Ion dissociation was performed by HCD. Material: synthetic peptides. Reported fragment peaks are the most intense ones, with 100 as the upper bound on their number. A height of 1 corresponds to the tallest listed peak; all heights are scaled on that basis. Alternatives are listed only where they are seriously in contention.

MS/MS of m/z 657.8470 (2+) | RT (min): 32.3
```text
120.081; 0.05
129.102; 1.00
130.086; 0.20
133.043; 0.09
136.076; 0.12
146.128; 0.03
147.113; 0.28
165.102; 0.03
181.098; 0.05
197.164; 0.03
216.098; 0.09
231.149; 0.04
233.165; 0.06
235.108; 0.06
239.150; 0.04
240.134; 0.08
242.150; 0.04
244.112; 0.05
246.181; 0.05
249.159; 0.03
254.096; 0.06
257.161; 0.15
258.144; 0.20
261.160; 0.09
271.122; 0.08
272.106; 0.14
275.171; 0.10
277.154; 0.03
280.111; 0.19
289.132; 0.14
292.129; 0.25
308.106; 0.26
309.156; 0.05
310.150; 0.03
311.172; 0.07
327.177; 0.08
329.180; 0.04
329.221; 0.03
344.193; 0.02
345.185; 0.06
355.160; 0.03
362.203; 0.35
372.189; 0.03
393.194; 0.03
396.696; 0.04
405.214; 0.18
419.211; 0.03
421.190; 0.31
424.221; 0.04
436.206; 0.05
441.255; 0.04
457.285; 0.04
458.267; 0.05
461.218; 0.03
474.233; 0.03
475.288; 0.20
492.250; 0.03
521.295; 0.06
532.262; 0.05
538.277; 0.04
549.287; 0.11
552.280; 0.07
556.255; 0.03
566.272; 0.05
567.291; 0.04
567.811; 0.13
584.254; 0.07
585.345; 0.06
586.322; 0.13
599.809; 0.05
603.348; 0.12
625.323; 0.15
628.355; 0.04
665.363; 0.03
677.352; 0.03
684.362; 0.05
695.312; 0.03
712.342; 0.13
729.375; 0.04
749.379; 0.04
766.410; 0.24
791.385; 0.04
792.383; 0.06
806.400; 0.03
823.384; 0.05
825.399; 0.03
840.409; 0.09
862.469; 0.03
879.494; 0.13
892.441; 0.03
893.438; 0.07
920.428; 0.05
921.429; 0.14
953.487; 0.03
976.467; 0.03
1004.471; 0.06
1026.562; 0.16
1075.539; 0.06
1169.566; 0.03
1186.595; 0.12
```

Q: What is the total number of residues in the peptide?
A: Its length is 10 residues.

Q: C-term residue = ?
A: K, that is, lysine.

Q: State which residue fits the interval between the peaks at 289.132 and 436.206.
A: Gap 147.074: phenylalanine (F), residue mass 147.068.

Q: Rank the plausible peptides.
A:
1) KC(+57.02)FLYQLSQK | 99%

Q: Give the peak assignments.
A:
F immonium: 120.08
y1-H2O: 129.10
y1-NH3: 130.09
C(cam) immonium: 133.04
Y immonium: 136.08
y1: 147.11
y2-H2O: 257.16
y2-NH3: 258.14
b2-H2O: 271.12
b2-NH3: 272.11
y2: 275.17
b2: 289.13
int QLS-H2O: 311.17
int QLS: 329.18
y3-H2O: 344.19
y3: 362.20
int LYQ: 405.21
int C(+57.02)FL: 421.19
int FLY: 424.22
b3: 436.21
y4: 475.29
b4-NH3: 532.26
b4: 549.29
int FLYQ: 552.28
int C(+57.02)FLY: 584.25
y5-NH3: 586.32
y5: 603.35
b5: 712.34
y6-NH3: 749.38
y6: 766.41
b6-NH3: 823.38
b6: 840.41
y7-NH3: 862.47
y7: 879.49
b7: 953.49
y8: 1026.56
y9-NH3: 1169.57
y9: 1186.60

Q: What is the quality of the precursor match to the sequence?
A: Taking 657.8474 as the calculated m/z, the error equals -0.6 ppm.

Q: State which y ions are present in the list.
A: y1, y2, y3, y4, y5, y6, y7, y8 and y9.

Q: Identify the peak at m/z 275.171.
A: The ion y2 accounts for m/z 275.171: the last 2 residues (QK), charge 1+.

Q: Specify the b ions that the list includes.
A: b2, b3, b4, b5, b6 and b7.